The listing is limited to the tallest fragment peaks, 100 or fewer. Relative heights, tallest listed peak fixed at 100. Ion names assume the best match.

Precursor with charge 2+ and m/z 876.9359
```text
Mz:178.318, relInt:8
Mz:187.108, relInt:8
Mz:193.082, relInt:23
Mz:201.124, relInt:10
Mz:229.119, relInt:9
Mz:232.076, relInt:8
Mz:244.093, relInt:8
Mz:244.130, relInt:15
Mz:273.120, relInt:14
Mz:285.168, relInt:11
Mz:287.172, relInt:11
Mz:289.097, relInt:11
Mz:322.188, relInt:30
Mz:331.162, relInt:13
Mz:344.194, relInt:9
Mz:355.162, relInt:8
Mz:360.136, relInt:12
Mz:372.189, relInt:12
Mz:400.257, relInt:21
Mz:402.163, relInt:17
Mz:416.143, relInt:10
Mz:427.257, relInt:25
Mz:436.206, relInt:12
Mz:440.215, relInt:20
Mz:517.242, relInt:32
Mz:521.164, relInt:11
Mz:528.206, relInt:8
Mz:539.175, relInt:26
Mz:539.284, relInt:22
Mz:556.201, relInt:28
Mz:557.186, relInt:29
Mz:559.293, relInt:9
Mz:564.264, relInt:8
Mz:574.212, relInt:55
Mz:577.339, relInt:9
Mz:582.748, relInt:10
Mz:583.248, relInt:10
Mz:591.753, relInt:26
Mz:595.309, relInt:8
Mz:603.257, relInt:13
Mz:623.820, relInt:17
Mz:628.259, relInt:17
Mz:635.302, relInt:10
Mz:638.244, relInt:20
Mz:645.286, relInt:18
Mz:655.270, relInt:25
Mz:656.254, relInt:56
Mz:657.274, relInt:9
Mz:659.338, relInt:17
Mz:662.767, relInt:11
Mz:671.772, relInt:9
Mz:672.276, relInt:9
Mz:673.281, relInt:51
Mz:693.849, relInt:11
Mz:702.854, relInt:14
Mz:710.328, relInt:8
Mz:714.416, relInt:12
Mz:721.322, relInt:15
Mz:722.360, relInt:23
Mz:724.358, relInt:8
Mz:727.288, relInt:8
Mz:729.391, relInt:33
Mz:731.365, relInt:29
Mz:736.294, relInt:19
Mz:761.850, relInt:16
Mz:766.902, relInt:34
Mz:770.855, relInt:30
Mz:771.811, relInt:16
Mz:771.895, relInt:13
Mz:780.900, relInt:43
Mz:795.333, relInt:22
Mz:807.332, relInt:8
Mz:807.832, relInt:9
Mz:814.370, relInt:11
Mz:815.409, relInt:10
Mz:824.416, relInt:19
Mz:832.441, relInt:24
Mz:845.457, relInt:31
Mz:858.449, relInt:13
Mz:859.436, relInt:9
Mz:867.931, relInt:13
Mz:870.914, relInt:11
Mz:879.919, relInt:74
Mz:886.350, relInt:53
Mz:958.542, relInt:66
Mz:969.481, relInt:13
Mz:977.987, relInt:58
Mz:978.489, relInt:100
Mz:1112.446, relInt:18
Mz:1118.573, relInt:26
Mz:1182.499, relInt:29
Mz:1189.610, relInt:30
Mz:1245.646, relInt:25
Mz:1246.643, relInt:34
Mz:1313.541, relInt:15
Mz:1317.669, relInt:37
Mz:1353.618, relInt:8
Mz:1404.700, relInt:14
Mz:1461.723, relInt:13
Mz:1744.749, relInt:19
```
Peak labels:
193.082	y2 +SS
436.206	y5 +SGV
564.264	y7 +GA
635.302	y8 +A
795.333	y9 +C(cam)
1353.618	y14
287.172	b3 +GTK
400.257	b4 +I
714.416	b7 +KDA
845.457	b8 +M
958.542	b9 +I
1118.573	b10 +C(cam)
1189.610	b11 +A
595.309	b11 2+
1246.643	b12 +G
623.820	b12 2+
1317.669	b13 +A
659.338	b13 2+
1404.700	b14 +S
702.854	b14 2+
1461.723	b15 +G
731.365	b15 2+
780.900	b16 2+ +V
824.416	b17 2+ +S
331.162	y4-H2O
693.849	b14-H2O 2+
722.360	b15-H2O 2+
771.895	b16-H2O 2+
815.409	b17-H2O 2+
867.931	p-H2O 2+
244.130	SGV internal
273.120	GASG internal
289.097	C(cam)AG internal
360.136	C(cam)AGA internal
Ranking:
1. GTKIKDAMIC(cam)AGASGVSS 99%
Modified residues: carbamidomethylation on C10 | Formula: C71H125N21O26S2 | Theoretical neutral mass: 1751.8546 Da | Precursor error: +1.5 ppm | Share of listed intensity explained: 32% | Cleavages seen: 13 of 17 | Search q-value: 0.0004 | Source protein: Chymotrypsinogen A (P00766) | Residues: 173-190 | Order taken from the database: G1-K3, K5-A7

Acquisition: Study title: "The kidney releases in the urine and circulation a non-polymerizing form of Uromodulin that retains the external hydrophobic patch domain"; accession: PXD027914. The sample originates from Homo sapiens. Experimental condition: method: Orbitrap Fusion Lumos, chymotrypsin digest, EThcD. Proteins were digested with chymotrypsin. Spectra were acquired by HCD fragmentation.